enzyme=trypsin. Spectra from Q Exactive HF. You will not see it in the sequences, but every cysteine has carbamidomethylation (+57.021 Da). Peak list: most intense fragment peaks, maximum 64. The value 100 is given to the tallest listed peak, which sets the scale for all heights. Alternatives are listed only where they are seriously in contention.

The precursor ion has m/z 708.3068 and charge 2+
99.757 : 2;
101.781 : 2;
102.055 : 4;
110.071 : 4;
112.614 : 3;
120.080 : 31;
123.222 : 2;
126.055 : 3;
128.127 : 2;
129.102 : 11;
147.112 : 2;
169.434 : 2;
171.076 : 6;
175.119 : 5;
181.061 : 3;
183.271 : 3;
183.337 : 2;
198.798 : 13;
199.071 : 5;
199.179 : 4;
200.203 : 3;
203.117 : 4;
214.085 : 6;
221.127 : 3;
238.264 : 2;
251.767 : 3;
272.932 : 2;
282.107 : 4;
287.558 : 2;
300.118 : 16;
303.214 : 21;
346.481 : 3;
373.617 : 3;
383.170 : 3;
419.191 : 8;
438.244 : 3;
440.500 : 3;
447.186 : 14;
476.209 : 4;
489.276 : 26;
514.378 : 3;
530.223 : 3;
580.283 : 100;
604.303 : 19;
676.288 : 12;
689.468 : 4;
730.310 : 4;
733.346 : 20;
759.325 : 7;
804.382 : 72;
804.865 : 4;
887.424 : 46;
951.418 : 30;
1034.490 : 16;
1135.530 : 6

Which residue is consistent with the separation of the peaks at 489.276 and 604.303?
Gap of 115.027 observed, consistent with residue mass 115.027 for aspartate (D).

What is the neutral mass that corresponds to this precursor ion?
That works out to 1414.599 Da: (m/z − 1.00728) × 2.

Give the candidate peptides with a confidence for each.
ESTFM[+15.9949]AEDADRK
How sure: very strong

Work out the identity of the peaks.
a1 = 102.055, immonium F = 120.080, y1-H2O = 129.102, y1 = 147.112, b2-H2O = 199.071, b3-H2O = 300.118, y2 = 303.214, b4-H2O = 447.186, y8(2+) = 476.209, y4 = 489.276, y5 = 604.303, y6 = 733.346, y7 = 804.382, y8-CH4SO = 887.424, y8 = 951.418, y9-CH4SO = 1034.490, y10-CH4SO = 1135.530